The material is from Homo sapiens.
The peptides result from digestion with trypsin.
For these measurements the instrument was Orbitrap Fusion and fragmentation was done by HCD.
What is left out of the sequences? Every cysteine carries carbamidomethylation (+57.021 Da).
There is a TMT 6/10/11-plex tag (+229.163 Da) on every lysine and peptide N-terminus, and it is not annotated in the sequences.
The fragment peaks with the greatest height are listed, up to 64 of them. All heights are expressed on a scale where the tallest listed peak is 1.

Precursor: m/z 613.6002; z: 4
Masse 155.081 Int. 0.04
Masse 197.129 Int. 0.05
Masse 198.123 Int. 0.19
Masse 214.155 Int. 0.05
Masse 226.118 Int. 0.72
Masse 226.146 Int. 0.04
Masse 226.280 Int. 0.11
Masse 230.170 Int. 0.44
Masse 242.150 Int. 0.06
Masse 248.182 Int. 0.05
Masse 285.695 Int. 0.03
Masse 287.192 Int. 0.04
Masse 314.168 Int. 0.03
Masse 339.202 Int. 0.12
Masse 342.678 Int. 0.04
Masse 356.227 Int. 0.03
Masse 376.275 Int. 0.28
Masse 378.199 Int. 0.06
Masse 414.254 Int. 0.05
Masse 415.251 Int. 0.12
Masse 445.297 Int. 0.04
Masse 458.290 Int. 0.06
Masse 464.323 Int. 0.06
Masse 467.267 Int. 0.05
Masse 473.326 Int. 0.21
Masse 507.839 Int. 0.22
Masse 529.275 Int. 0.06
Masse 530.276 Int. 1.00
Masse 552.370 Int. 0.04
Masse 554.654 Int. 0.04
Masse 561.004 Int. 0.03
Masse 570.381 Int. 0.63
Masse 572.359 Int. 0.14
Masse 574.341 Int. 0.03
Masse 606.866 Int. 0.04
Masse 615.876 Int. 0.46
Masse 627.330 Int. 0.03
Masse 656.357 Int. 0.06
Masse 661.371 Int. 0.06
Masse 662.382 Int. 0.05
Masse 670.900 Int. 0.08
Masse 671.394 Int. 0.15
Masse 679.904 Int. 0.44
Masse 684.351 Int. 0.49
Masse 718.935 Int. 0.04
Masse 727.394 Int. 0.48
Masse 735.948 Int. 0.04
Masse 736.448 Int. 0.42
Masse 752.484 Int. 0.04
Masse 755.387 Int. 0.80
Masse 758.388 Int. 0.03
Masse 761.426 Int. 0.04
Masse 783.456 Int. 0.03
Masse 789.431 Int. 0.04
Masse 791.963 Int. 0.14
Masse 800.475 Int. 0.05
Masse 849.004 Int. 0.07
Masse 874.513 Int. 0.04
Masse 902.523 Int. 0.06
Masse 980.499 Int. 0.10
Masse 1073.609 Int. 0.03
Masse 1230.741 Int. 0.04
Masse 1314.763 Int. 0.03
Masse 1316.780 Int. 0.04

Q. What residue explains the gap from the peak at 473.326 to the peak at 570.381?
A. It works out to 97.055, which fits proline (P) (residue mass 97.053).

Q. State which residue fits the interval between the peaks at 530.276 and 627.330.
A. The gap is 97.054, which matches proline (P), residue mass 97.053.

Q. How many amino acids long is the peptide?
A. Residue count: 17.

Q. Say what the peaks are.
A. y1 at 376.275, y2 at 473.326, y3 at 570.381, y3^2 at 285.695, y4^2 at 464.323, y5^2 at 507.839, y6^2 at 572.359, y7 at 1230.741, y7^2 at 615.876, y8^2 at 679.904, y9^2 at 736.448, y10^2 at 800.475, y11^2 at 849.004, b1 at 287.192, b2 at 415.251, b3 at 530.276, b4 at 627.330, b5 at 684.351, b6 at 755.387, b8 at 980.499, y3-18 at 552.370, y7-18^2 at 606.866, y8-18^2 at 670.900, y8-17^2 at 671.394, y10-17^2 at 791.963, a5 at 656.357, a6 at 727.394, int. PG at 155.081, int. PQ-28 at 198.123, int. QL-28 at 214.155, int. PQ at 226.118, int. QL at 242.150, int. PQL at 339.202, int. SK at 445.297, int. ESK at 574.341, int. SESK at 661.371, tag ion at 230.170

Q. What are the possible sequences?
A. GQDPGAPQLQSESKPPK
Posterior probability: 0.99

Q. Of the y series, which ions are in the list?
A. y1, y2, y3, y4, y5, y6, y7, y8, y9, y10 and y11.

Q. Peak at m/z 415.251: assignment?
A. The peak at m/z 415.251 belongs to b2, i.e. the first 2 residues (GQ), charge 1+.

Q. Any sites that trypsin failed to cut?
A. There are none.